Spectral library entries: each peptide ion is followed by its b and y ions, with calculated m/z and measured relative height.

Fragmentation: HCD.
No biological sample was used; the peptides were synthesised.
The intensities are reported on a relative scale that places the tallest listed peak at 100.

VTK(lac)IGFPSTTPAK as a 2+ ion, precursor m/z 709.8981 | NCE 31
147.113 18 y1+
201.123 28 b2+
218.150 2 y2+
315.203 44 y3+
359.710 1 b6++
401.239 33 b3+
416.250 9 y4+
514.324 5 b4+
517.298 6 y5+
571.345 3 b5+
604.330 4 y6+
609.840 11 y11++
701.383 59 y7+
718.413 1 b6+
848.451 11 y8+
902.498 1 b8+
905.473 100 y9+
1003.546 5 b9+
1018.557 42 y10+
1201.646 1 b11+
1218.673 9 y11+
1319.721 1 y12+

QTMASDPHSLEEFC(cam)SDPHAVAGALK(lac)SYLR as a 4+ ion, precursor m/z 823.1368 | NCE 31
175.119 24 y1+
230.114 36 b2+
361.154 10 b3+
451.266 12 y3+
525.801 2 y9++
538.298 23 y4+
655.328 15 y17+++
679.383 17 y12++
727.909 100 y13++
738.414 30 y5+
851.499 5 y6+
908.954 10 y16++
922.536 54 y7+
955.394 3 b9+
979.557 49 y8+
1050.594 81 y9+
1149.663 44 y10+
1220.021 3 b23++
1220.700 24 y11+
1454.811 10 y13+

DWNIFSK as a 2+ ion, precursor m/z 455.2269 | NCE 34
147.113 43 y1+
234.145 82 y2+
302.114 43 b2+
381.213 100 y3+
416.156 14 b3+
494.297 27 y4+
608.340 77 y5+

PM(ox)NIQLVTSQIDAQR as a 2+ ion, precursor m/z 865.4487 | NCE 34
175.119 30 y1+
245.095 68 b2+
303.178 6 y2+
359.138 63 b3+
374.215 54 y3+
472.222 41 b4+
489.242 18 y4+
600.281 17 b5+
602.326 8 y5+
686.383 2 y12++
713.365 10 b6+
730.384 11 y6+
812.433 5 b7+
817.416 30 y7+
918.464 93 y8+
1000.513 3 b9+
1017.532 100 y9+
1130.616 83 y10+
1241.656 28 b11+
1258.675 100 y11+
1371.759 24 y12+
1485.802 42 y13+

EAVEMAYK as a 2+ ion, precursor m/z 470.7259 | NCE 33
147.113 84 y1+
201.087 27 b2+
300.155 5 b3+
310.176 78 y2+
370.686 4 y6++
381.213 85 y3+
512.254 64 y4+
641.296 100 y5+
740.365 33 y6+
811.402 7 y7+

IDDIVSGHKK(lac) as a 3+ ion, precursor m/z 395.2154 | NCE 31
110.071 6 y1++
219.134 1 y1+
229.118 40 b2+
242.648 4 y3++
271.158 3 y4++
314.674 12 y5++
344.145 51 b3+
347.229 21 y2+
364.208 24 y6++
419.209 1 b8++
420.751 15 y7++
457.229 2 b4+
478.264 15 y8++
484.288 11 y3+
535.777 34 y9++
541.309 24 y4+
556.298 1 b5+
628.341 100 y5+
643.330 1 b6+
700.351 1 b7+
727.410 73 y6+
840.494 6 y7+
955.521 1 y8+
965.505 1 b9+

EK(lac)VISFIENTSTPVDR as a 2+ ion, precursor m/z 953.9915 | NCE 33
175.119 40 y1+
290.146 5 y2+
330.166 69 b2+
389.214 2 y3+
429.234 43 b3+
486.267 46 y4+
542.318 4 b4+
587.315 10 y5+
674.347 11 y6+
775.394 11 y7+
776.419 3 b6+
889.437 26 y8+
1018.480 51 y9+
1131.564 50 y10+
1278.632 43 y11+
1365.664 100 y12+
1478.749 59 y13+
1577.817 30 y14+